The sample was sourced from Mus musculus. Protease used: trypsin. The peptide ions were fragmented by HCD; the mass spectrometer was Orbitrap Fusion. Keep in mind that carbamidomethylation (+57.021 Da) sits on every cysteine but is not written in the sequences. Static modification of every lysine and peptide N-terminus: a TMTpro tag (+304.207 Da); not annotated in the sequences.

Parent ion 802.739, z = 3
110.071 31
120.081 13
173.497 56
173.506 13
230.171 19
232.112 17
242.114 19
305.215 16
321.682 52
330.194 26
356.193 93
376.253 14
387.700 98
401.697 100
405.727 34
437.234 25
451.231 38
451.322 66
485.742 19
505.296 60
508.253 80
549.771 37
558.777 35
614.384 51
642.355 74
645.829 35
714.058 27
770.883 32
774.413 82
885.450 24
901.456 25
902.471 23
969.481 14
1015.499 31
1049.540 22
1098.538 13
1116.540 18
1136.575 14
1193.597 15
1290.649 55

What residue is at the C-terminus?
Lysine (K)

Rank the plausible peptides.
AEHCVNTPGSFQCYK
Conf.: strong, 90%
Also possible: none close

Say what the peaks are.
* 110.071 = Imm-H
* 120.081 = Imm-F
* 242.114 = internal-PGS
* 305.215 = cleaved tag
* 321.682 = b3²⁺
* 376.253 = b1
* 401.697 = b4²⁺
* 451.231 = b5²⁺
* 451.322 = y1
* 505.296 = b2
* 508.253 = b6²⁺
* 549.771 = b7-H2O²⁺
* 558.777 = b7²⁺
* 614.384 = y2
* 642.355 = b3
* 645.829 = y8²⁺
* 774.413 = y3
* 885.450 = y4-NH3
* 901.456 = b5
* 902.471 = y4
* 1015.499 = b6
* 1049.540 = y5
* 1098.538 = b7-H2O
* 1116.540 = b7
* 1136.575 = y6
* 1193.597 = y7
* 1290.649 = y8

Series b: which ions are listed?
b1, b2, b3, b4, b5, b6 and b7.

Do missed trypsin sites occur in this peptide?
No.

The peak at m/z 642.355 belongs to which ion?
The signal at m/z 642.355 corresponds to b3, namely the first 3 residues (AEH), charge 1+.